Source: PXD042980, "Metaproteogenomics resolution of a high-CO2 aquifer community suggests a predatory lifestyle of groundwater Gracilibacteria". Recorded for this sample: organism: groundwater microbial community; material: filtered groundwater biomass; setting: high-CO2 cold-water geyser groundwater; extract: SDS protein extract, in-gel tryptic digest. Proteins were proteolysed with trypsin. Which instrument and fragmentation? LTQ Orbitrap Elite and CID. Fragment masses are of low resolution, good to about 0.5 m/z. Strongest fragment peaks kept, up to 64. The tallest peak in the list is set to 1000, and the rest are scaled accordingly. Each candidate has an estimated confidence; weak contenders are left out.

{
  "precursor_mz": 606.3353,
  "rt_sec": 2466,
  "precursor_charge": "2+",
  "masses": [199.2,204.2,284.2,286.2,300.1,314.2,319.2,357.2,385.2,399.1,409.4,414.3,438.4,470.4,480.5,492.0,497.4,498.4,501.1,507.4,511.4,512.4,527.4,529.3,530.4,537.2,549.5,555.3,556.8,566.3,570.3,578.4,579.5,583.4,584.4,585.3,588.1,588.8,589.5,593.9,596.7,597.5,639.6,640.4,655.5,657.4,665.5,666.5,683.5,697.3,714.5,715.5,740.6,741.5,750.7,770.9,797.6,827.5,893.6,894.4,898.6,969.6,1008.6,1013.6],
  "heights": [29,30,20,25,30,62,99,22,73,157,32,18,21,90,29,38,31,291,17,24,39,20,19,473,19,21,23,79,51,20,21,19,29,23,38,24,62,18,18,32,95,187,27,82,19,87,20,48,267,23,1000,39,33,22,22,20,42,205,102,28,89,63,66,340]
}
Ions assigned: 714.5 y7; 529.3 y5; 1013.6 y10; 498.4 b5; 683.5 b7; 827.5 y8; 597.5 precursor-H2O(2+); 893.6 b9; 319.2 y3; 470.4 a5; 898.6 y9; 657.4 y6; 640.4 y6-NH3; 555.3 b6; 385.2 b4; 1008.6 b10; 314.2 b3; 511.4 y5-H2O; 715.5 y7 M+1; 204.2 y2; 480.5 b5-H2O; 199.2 b2; 286.2 a3; 507.4 y10(2+); 697.3 y7-NH3; 357.2 a4; 530.4 y5 M+1
Candidate: VVN(+0.98)ALGQPIDGK
Confidence: 99%
Precursor error: +0.2 ppm
Bonds covered: 8 of 11
Stretches of unproven order: P8-I9, G11-K12